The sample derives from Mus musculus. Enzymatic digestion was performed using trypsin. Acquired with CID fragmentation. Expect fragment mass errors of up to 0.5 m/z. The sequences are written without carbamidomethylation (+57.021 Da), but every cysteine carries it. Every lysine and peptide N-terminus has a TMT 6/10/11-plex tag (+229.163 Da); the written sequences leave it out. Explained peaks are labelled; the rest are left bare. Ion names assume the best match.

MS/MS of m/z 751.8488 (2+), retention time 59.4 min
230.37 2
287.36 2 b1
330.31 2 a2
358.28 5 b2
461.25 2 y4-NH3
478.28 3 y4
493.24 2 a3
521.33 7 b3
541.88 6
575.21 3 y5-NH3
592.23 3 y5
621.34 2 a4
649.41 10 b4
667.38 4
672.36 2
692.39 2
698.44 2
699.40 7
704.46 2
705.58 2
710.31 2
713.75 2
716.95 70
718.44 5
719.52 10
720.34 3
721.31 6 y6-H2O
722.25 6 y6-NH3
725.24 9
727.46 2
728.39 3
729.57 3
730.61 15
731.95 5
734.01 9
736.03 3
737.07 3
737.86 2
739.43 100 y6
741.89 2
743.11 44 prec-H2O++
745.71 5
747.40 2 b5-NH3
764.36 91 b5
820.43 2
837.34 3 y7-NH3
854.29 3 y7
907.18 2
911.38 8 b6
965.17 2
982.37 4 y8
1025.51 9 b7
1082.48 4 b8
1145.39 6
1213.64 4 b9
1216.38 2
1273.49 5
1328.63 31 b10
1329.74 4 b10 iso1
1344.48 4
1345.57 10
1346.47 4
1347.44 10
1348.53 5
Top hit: GAYQDFNGMDR
Estimated probability: 99%
Elemental formula: C61[13C]4H96N17[15N]O21S
Calculated monoisotopic mass: 1501.6823 Da
Precursor mass error: +0.5 ppm
Bonds covered: 10 of 10
Neutral mass: 1501.683 Da
Order taken from the database: none